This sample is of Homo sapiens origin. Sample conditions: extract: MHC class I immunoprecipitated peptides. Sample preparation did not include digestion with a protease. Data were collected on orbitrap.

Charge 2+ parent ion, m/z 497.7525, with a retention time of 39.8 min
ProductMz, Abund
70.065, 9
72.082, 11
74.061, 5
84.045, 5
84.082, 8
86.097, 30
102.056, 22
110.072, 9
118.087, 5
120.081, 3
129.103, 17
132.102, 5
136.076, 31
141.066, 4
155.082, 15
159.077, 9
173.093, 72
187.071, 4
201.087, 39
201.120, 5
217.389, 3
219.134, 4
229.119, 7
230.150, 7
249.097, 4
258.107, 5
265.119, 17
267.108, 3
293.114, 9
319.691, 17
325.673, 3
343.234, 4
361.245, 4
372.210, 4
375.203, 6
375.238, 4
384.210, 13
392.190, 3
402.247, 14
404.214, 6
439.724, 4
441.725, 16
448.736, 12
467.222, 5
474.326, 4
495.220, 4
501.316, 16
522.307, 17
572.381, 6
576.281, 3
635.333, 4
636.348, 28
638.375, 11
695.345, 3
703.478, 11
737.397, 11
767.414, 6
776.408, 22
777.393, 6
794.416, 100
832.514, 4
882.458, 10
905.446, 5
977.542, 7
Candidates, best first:
1. AEGTNFRTV - 99%
Modified residues: none; Precursor mass error: +2.5 ppm; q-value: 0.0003; Protein's organism: Homo sapiens
Peak labels:
y_7 794.416
a_2 173.093
b_2 201.087
y_5 636.348
immonium E 102.056
y_7-H2O 776.408
y_4 522.307
immonium V 72.082
y_6 737.397
int(GT) 159.077
y_7-NH3 777.393
immonium T 74.061
immonium E-H2O 84.045
y_2-H2O 201.120
y_8-H2O 905.446
y_1 118.087
b_3 258.107
int(GT-H2O) 141.066
y_2 219.134
y_3 375.238
int(EG) 187.071
immonium F 120.081
Likely interfering peptide: LDEHVQRV (2+, m/z 498.27): b_2 229.119, y_3 402.247, b_4 495.220, y_4 501.316, y_5 638.375, y_6 767.414